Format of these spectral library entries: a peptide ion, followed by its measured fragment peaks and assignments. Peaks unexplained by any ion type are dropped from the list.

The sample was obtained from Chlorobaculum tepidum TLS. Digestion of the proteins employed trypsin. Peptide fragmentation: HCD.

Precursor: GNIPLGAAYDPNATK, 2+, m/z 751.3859
183.149	47	internal IP-CO
211.144	18	internal IP
212.103	5	internal PN
242.150	7	internal LGA
248.161	6	y2
257.161	7	a3
268.166	18	internal PLG
283.141	7	internal PNA
285.156	9	b3
319.198	4	y3
327.131	2	internal DPN
339.203	14	internal PLGA
354.215	3	a4
382.209	3	b4
384.188	8	internal PNAT
398.168	3	internal DPNA
410.241	9	internal PLGAA
433.241	4	y4
478.270	2	b5-NH3
512.284	8	y5-H2O
513.268	6	y5-NH3
530.294	100	y5
573.305	2	internal PLGAAY
609.312	24	y12++
623.352	3	b7
645.321	15	y6
808.384	19	y7
879.420	29	y8
950.458	13	y9
989.471	2	y10-H2O
990.453	2	y10-NH3
1007.479	78	y10
1120.562	21	y11
1199.601	4	y12-H2O
1217.615	43	y12
Reliability: very high

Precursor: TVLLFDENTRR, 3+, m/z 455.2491
183.112	10	b2-H2O
185.165	15	internal VL-CO
199.180	39	internal LL-CO
201.123	28	b2
213.160	15	internal VL
227.175	10	internal LL
273.659	14	y4++
338.180	32	y5++
395.694	10	y6++
469.228	17	y7++
525.771	39	y8++
582.312	100	y9++
920.420	18	y7-NH3
Reliability: very high

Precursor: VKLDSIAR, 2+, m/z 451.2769
211.144	2	b2-NH3
228.171	8	b2
229.118	1	internal LD
229.130	4	y2-NH3
242.186	1	internal KL
246.156	2	y2
298.140	2	internal LDS-H2O
316.151	4	internal LDS
323.245	2	b3-H2O
341.255	4	b3
357.213	1	internal KLD
359.241	2	y3
387.188	1	internal DSIA
393.230	7	y7-NH3++
401.743	22	y7++
429.243	1	y4-NH3
446.272	34	y4
543.289	1	y5-H2O
544.273	2	y5-NH3
561.299	37	y5
656.374	2	y6-H2O
657.358	2	y6-NH3
674.383	100	y6
802.478	8	y7
Reliability: very high

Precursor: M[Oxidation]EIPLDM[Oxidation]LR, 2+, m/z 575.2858
213.088	11	b2-CH4SO
249.090	21	a2
259.075	20	b2-H2O
277.085	59	b2
288.203	7	y2
326.171	29	b3-CH4SO
380.705	9	y6++
390.170	49	b3
696.404	100	y6-CH4SO
760.403	100	y6
809.487	12	y7-CH4SO
873.486	10	y7
1002.529	6	y8
Reliability: very high

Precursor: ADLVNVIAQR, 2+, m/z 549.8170
185.165	7	internal LV-CO
186.124	3	internal VN-CO
187.071	7	b2
200.103	1	internal AQ
201.123	2	internal DL-CO
213.160	3	internal LV
214.119	7	internal VN
229.118	3	internal DL
272.161	5	a3
286.151	3	y2-NH3
300.156	31	b3
303.178	5	y2
313.187	3	internal VNV
327.203	5	internal LVN
328.187	1	internal DLV
357.189	4	y3-NH3
371.229	4	a4
374.215	18	y3
381.214	1	b4-H2O
398.240	1	internal NVIA
399.224	4	b4
426.272	2	internal LVNV
470.272	2	y4-NH3
487.299	40	y4
496.240	4	b5-NH3
513.267	3	b5
586.367	20	y5
595.309	1	b6-NH3
612.335	3	b6
683.383	7	y6-NH3
700.410	100	y6
782.452	3	y7-NH3
799.478	36	y7
912.562	6	y8
1027.588	1	y9
Reliability: very high

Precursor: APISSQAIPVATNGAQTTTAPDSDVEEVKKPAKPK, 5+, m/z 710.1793
183.149	9	internal PI-CO
185.092	19	internal PD-CO
197.129	24	internal PV
201.123	8	internal IS
211.144	9	internal PI
213.087	18	internal PD
226.155	11	y2-H2O
244.165	64	y2
257.197	9	internal KK
268.166	20	internal PVA
287.135	10	internal SQA
297.192	25	internal KPA
351.203	10	b4-H2O
369.214	13	b4
372.260	9	y3
374.168	11	internal SSQA
415.146	32	internal PDSD
425.287	12	y4-H2O
513.265	15	internal PISSQ
514.216	8	internal PDSDV
540.277	11	internal PVATNG
540.351	56	y5
556.307	21	y15+++
566.295	14	b6-H2O
584.304	45	b6
627.345	9	a7
637.329	13	b7-H2O
643.258	9	internal PDSDVE
655.342	97	b7
668.446	24	y6
727.915	19	y13++
768.426	57	b8
785.426	17	y14++
796.539	17	y7
824.949	13	y15-H2O++
833.955	100	y15++
860.468	9	y16-H2O++
869.471	21	y16++
895.610	14	y8
919.997	14	y17++
920.500	21	y17++ iso1
970.522	12	y18++
1021.043	8	y19++
1021.545	13	y19++ iso1
1024.652	13	y9
1153.696	21	y10
1252.759	10	y11
1666.901	22	y15
Reliability: very high